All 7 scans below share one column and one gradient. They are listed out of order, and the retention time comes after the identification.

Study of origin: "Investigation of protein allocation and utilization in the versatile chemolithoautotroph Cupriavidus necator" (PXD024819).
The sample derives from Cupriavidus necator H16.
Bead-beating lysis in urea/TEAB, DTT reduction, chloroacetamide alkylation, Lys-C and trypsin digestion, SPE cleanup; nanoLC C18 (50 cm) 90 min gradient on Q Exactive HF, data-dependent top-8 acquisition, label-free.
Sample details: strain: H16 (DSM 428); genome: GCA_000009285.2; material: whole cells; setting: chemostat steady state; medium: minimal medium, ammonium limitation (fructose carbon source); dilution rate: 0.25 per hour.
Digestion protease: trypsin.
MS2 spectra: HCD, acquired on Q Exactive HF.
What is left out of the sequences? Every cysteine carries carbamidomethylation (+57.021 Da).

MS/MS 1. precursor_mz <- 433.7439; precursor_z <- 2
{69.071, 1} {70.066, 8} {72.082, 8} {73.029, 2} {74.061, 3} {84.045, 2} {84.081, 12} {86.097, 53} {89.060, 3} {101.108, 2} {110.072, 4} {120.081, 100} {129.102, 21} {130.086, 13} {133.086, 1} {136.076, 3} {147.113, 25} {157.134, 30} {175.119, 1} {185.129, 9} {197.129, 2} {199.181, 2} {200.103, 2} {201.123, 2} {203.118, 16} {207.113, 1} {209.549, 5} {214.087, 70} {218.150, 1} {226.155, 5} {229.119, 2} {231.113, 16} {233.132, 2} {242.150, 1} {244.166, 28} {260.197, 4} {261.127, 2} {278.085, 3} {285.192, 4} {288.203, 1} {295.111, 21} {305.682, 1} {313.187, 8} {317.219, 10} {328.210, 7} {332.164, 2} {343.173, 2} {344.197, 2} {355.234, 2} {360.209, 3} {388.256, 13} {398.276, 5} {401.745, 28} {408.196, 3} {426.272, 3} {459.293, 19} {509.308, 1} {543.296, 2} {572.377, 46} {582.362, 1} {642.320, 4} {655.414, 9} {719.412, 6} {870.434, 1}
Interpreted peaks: 147.113: y1; 260.197: y2; 317.219: y3; 388.256: y4; 459.293: y5; 572.377: y6; 719.412: y7; 360.209: y7++; 295.111: b2; 408.196: b3; 129.102: y1-H2O; 130.086: y1-NH3; 655.414: y7-CH4SO; 328.210: y7-CH4SO++; 231.113: b2-CH4SO; 344.197: b3-CH4SO; 543.296: b6-CH4SO; 401.745: p-CH4SO++; 157.134: int. LA-CO; 185.129: int. LA; 200.103: int. AAG; 233.132: int. M[+15.9949]L-CO; 242.150: int. AGL; 261.127: int. M[+15.9949]L; 313.187: int. LAAG; 332.164: int. M[+15.9949]LA; 84.081: imm K-NH3; 86.097: imm L/I; 101.108: imm K; 120.081: imm F
Candidate peptides:
1) FM[+15.9949]LAAGLK [99%]
Elution time: 37.5 minutes

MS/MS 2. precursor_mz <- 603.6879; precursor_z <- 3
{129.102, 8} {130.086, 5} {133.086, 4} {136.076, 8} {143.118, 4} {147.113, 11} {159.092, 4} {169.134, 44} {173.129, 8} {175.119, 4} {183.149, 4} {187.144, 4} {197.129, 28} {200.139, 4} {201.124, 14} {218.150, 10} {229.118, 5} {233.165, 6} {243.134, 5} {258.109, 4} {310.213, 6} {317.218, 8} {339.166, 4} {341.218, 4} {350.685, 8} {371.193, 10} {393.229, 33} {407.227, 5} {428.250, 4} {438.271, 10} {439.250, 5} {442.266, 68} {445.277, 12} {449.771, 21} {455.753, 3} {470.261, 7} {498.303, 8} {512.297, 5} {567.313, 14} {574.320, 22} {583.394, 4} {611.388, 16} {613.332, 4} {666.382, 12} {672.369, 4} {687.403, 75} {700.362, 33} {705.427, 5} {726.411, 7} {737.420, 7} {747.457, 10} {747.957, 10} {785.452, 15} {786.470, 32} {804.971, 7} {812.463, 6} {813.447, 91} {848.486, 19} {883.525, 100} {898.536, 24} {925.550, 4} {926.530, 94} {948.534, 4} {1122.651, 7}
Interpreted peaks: 147.113: y1; 218.150: y2; 317.218: y3; 445.277: y4; 574.320: y5; 687.403: y6; 786.470: y7; 883.525: y8; 442.266: y8++; 747.457: y13++; 804.971: y14++; 848.486: y15++; 201.124: b2; 700.362: b6; 350.685: b6++; 813.447: b7; 407.227: b7++; 926.530: b8; 512.297: b9++; 1122.651: b10; 129.102: y1-H2O; 130.086: y1-NH3; 200.139: y2-H2O; 428.250: y4-NH3; 173.129: a2; 672.369: a6; 785.452: a7; 898.536: a8; 169.134: int. PV-CO; 197.129: int. PV; 229.118: int. N[+0.9840]I; 243.134: int. LE; 258.109: int. EQ; 310.213: int. LPV; 371.193: int. LEQ; 470.261: int. VLEQ; 498.303: int. IRDL; 567.313: int. PVLEQ; 666.382: int. PVLEQV; 747.957: y13++ M+1
Candidate peptides:
1) ISN[+0.9840]IRDLLPVLEQVAK [98%]
Elution time: 63.0 minutes

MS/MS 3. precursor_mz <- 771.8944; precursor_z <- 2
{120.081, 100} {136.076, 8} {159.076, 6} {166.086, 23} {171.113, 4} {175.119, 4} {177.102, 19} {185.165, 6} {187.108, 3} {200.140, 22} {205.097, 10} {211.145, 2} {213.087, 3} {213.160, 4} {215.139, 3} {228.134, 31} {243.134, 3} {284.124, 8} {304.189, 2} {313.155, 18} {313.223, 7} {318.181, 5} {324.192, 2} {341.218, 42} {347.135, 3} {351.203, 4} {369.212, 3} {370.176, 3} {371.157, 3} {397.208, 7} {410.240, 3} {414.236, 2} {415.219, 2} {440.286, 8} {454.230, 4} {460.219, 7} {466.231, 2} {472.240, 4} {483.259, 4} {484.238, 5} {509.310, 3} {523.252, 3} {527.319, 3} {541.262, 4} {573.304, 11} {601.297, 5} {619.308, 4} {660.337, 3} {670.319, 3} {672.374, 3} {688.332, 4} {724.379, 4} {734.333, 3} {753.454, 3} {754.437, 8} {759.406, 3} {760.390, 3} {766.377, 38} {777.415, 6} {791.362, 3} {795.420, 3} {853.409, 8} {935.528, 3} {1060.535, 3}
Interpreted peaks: 166.086: y1; 313.155: y2; 370.176: y3; 483.259: y4; 766.377: y7; 853.409: y8; 228.134: b2; 341.218: b3; 440.286: b4; 527.319: b5; 777.415: b7; 1060.535: b10; 324.192: b3-NH3; 509.310: b5-H2O; 672.374: b6-H2O; 759.406: b7-H2O; 760.390: b7-NH3; 200.140: a2; 313.223: a3; 171.113: int. LG; 177.102: int. GF-CO; 185.165: int. LV-CO; 187.108: int. VS; 205.097: int. GF; 213.087: int. PN[+0.9840]; 213.160: int. LV; 284.124: int. PN[+0.9840]A; 318.181: int. LGF; 371.157: int. SPN[+0.9840]A; 397.208: int. PN[+0.9840]AL; 454.230: int. PN[+0.9840]ALG; 601.297: int. PN[+0.9840]ALGF; 120.081: imm F; 136.076: imm Y
Candidate peptides:
1) NLLVSYSPN[+0.9840]ALGFF [95%]
Elution time: 79.0 minutes

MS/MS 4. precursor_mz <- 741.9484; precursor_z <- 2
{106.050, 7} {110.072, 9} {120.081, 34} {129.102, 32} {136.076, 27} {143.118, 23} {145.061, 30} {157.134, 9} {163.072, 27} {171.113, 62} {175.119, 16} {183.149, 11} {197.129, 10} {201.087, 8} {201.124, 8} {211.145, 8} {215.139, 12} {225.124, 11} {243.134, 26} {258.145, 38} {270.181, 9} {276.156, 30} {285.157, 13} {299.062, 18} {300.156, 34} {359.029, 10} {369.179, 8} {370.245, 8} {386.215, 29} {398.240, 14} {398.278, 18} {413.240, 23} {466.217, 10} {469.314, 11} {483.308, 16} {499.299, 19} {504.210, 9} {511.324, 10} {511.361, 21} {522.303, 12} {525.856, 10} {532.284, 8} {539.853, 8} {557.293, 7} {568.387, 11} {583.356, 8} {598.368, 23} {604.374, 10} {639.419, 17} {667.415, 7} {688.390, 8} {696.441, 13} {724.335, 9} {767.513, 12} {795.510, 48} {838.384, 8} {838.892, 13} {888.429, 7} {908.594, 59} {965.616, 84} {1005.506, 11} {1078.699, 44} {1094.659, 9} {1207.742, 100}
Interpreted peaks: 106.050: y1; 163.072: y2; 276.156: y3; 688.390: y7; 398.278: b4; 511.361: b5; 568.387: b6; 639.419: b7; 696.441: b8; 795.510: b9; 908.594: b10; 965.616: b11; 483.308: b11++; 1078.699: b12; 539.853: b12++; 1207.742: b13; 604.374: b13++; 145.061: y2-H2O; 258.145: y3-H2O; 557.293: y6-H2O; 767.513: a9; 143.118: int. LG-CO; 171.113: int. LG; 215.139: int. LE-CO; 225.124: int. LE-H2O; 243.134: int. LE; 270.181: int. LGV; 285.157: int. GAGV; 300.156: int. GLE; 413.240: int. IGLE
Candidate peptides:
1) KLGVIGAGVIGLELGS [99%]
Elution time: 59.3 minutes

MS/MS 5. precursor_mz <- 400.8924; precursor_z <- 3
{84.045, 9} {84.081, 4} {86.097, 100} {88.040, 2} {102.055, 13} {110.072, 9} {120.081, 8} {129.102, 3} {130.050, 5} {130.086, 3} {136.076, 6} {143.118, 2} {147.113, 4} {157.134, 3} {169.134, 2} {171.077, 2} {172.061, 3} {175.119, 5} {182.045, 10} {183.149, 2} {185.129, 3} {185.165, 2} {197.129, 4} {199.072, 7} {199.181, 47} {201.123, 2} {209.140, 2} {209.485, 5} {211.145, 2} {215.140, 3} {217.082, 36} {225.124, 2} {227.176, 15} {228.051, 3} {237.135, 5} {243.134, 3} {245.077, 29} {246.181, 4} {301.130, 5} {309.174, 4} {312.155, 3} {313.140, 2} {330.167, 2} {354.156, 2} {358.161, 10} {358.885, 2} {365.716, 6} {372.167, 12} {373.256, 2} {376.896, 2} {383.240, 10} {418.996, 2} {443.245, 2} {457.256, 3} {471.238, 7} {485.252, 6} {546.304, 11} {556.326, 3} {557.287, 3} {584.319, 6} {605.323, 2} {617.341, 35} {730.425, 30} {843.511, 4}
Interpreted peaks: 147.113: y1; 246.181: y2; 383.240: y3; 546.304: y4; 617.341: y5; 309.174: y5++; 730.425: y6; 365.716: y6++; 843.511: y7; 245.077: b2; 358.161: b3; 129.102: y1-H2O; 130.086: y1-NH3; 228.051: b2-NH3; 88.040: a1; 217.082: a2; 330.167: a3; 157.134: int. IA-CO; 185.129: int. IA; 199.181: int. LI-CO; 209.140: int. HV-CO; 215.140: int. EL-CO; 225.124: int. EL-H2O; 227.176: int. LI; 237.135: int. HV; 243.134: int. EL; 301.130: int. YH; 372.167: int. AYH; 471.238: int. AYHV; 485.252: int. IAYH; 84.045: imm E-H2O; 84.081: imm K-NH3; 86.097: imm L/I; 102.055: imm E; 110.072: imm H; 136.076: imm Y
Candidate peptides:
1) N[+0.9840]ELIIAYHVK [95%]
Elution time: 40.9 minutes

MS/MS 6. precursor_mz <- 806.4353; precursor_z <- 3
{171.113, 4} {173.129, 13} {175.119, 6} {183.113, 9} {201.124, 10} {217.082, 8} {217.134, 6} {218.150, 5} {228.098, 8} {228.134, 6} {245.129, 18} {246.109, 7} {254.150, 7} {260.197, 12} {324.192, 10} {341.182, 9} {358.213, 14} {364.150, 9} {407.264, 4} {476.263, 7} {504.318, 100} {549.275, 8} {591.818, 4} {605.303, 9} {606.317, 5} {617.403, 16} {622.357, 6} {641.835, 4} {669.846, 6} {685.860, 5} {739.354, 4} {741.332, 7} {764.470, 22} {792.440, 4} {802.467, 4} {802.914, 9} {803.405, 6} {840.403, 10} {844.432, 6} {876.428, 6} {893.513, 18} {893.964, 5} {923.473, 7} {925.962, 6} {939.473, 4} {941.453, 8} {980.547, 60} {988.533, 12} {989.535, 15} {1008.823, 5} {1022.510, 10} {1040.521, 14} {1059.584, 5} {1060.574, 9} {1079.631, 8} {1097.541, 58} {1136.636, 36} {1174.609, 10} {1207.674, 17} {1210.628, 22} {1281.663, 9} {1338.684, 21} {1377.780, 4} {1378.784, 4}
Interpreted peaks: 260.197: y2; 407.264: y3; 504.318: y4; 617.403: y5; 764.470: y6; 893.513: y7; 980.547: y8; 1136.636: y10; 1207.674: y11; 1377.780: y13; 246.109: b3; 741.332: b8; 840.403: b9; 941.453: b10; 1040.521: b11; 1097.541: b12; 549.275: b12++; 1210.628: b13; 1281.663: b14; 1338.684: b15; 669.846: b15++; 228.098: b3-H2O; 341.182: b4-H2O; 1022.510: b11-H2O; 171.113: int. GI; 173.129: int. SI-CO; 183.113: int. SI-H2O; 201.124: int. SI; 217.082: int. SE; 217.134: int. PF-CO; 228.134: int. AGV; 245.129: int. PF; 358.213: int. FLP; 364.150: int. SEF; 1378.784: y13 M+1
Candidate peptides:
1) SASIMGGHVTVGIAGVSEFLPFIK [99%]
Elution time: 64.0 minutes

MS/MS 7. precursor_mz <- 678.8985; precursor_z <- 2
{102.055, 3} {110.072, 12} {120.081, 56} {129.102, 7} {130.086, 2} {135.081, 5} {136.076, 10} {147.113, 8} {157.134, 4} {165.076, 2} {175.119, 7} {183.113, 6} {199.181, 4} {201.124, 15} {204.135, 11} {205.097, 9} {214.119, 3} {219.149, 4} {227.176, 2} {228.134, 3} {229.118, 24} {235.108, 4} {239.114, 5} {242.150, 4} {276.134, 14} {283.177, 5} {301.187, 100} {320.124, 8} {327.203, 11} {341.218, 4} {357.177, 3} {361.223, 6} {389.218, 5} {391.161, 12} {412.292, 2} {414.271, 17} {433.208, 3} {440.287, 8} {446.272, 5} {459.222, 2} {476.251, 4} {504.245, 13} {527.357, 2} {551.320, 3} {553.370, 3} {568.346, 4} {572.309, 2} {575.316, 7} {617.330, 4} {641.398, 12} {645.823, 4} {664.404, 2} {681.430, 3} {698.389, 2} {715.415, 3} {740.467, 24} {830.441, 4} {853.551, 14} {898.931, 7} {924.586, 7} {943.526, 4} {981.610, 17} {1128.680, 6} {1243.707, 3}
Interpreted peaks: 147.113: y1; 204.135: y2; 301.187: y3; 414.271: y4; 527.357: y5; 641.398: y6; 740.467: y7; 853.551: y8; 924.586: y9; 981.610: y10; 1128.680: y11; 1243.707: y12; 229.118: b2; 433.208: b4; 504.245: b5; 617.330: b6; 830.441: b8; 943.526: b9; 129.102: y1-H2O; 130.086: y1-NH3; 283.177: y3-H2O; 698.389: b7-H2O; 201.124: a2; 476.251: a5; 199.181: int. IL-CO; 205.097: int. FG; 214.119: int. VN; 227.176: int. IL; 228.134: int. NI; 242.150: int. GAI; 276.134: int. FGA; 320.124: int. DFG; 327.203: int. IVN; 341.218: int. NIL; 389.218: int. FGAI; 391.161: int. DFGA; 440.287: int. IVNI; 120.081: imm F
Candidate peptides:
1) LDFGAIVNILPGK [99%]
Elution time: 64.1 minutes